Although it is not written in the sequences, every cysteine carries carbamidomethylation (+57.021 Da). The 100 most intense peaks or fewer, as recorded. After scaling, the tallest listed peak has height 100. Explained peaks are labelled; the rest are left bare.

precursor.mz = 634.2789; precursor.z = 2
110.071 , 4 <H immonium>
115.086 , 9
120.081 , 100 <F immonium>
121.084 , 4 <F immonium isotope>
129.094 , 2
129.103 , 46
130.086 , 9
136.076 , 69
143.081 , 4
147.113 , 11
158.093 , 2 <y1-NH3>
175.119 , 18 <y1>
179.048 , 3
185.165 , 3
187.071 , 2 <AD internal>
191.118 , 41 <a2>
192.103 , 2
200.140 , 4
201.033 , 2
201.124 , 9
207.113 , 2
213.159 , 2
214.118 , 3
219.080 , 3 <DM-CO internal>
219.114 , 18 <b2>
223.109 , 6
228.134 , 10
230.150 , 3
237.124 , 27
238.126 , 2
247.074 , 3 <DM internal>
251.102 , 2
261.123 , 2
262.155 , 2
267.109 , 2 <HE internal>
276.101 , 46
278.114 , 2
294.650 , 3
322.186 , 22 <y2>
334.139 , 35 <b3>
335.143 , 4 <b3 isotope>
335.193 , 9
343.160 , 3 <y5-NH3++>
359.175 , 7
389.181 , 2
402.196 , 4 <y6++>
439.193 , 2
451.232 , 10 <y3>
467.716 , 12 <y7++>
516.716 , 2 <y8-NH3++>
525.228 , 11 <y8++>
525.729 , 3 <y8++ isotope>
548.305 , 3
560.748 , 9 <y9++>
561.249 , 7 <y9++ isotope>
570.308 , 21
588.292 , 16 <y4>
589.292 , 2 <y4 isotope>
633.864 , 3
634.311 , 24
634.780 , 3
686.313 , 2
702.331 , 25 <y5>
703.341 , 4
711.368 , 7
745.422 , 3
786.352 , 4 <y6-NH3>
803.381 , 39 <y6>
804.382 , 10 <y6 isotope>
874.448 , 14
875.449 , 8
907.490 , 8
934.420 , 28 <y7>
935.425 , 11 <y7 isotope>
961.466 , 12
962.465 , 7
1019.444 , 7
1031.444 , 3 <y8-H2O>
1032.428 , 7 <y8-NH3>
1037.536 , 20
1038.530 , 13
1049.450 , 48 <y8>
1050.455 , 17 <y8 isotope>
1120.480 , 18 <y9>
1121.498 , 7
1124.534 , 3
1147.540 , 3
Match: FADMTNHEFR (prob. 99%)
Elemental formula: C55H78N16O17S | Calculated mass: 1266.5452 Da | Intensity explained: 53% | Neutral mass: 1266.543 Da
Likely interfering peptide: AAYSYYNVSTK (2+), giving b2 143.08, y1 147.11, y3 335.19, y5 548.31, y6 711.37, y8 961.47, b9 1019.44, y9 1124.53

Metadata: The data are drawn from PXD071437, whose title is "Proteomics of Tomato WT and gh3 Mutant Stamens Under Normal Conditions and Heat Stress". organism=Solanum lycopersicum. Experimental condition: strain: Micro-Tom; material: stamens from 10 mm floral buds. Protease for the digest: trypsin. Instrument: Q Exactive.